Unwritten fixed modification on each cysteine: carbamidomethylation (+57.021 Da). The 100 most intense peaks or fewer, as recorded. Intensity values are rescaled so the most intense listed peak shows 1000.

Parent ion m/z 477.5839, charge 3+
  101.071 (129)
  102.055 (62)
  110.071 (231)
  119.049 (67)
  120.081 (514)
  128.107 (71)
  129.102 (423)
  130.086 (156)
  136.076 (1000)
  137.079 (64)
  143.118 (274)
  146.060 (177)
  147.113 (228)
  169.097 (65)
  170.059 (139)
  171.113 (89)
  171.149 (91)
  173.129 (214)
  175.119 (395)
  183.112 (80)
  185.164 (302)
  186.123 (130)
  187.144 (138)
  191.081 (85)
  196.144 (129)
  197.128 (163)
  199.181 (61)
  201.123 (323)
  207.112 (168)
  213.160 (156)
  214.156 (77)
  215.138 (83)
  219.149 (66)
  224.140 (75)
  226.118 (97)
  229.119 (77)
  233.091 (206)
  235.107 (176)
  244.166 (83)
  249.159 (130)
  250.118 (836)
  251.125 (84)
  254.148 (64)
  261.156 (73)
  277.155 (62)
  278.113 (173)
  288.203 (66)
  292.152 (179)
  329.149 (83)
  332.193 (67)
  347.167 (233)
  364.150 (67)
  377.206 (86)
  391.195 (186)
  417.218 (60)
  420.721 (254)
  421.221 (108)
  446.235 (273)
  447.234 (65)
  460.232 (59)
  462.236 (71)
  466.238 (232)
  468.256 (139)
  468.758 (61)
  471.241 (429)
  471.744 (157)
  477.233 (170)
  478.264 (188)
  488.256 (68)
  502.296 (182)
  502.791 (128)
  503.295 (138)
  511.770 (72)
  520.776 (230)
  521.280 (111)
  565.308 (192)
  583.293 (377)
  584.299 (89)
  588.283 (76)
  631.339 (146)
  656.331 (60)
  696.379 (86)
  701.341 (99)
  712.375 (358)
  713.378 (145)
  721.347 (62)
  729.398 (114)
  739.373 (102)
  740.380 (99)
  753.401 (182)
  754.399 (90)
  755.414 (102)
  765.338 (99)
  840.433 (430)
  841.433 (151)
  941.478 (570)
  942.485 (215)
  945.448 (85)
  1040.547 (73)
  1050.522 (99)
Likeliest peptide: NYIVTSGLHVGDR [99%]
Molecular formula: C62H99N19O20; Precursor mass error: -1.1 ppm; Bond coverage: 10 of 12; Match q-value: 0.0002; Source protein: Multidrug resistance protein, AcrA/AcrE family (mtrC, D8DVS2); Species: Segatella baroniae; Observed mass: 1429.730 Da; Stretches of unproven order: N1-Y2, G11-D12
Annotated peaks:
  110.071 H immonium
  136.076 Y immonium
  137.079 Y immonium M+1
  143.118 int GL-CO
  171.113 int GL
  173.129 int VT-CO
  175.119 y1
  183.112 int VT-H2O
  185.164 int IV-CO
  201.123 int VT
  213.160 int IV
  249.159 int YI-CO
  250.118 a2
  277.155 int YI
  278.113 b2
  292.152 y5(2+)
  347.167 y3
  377.206 y7(2+)
  391.195 b3
  420.721 y8(2+)
  421.221 y8(2+) M+1
  446.235 y4
  462.236 y9-H2O(2+)
  471.241 y9(2+)
  471.744 y9(2+) M+1
  511.770 y10-H2O(2+)
  520.776 y10(2+)
  521.280 y10(2+) M+1
  583.293 y5
  584.299 y5 M+1
  696.379 y6
  753.401 y7
  754.399 y7 M+1
  840.433 y8
  841.433 y8 M+1
  941.478 y9
  942.485 y9 M+1
  1040.547 y10

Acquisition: The biological source of the sample is Segatella baroniae B14. Recorded for this sample: strain: B14; material: cells; medium: M2-B. The proteins were cleaved with trypsin. The mass spectrometer used was Q Exactive HF, with HCD as the fragmentation method.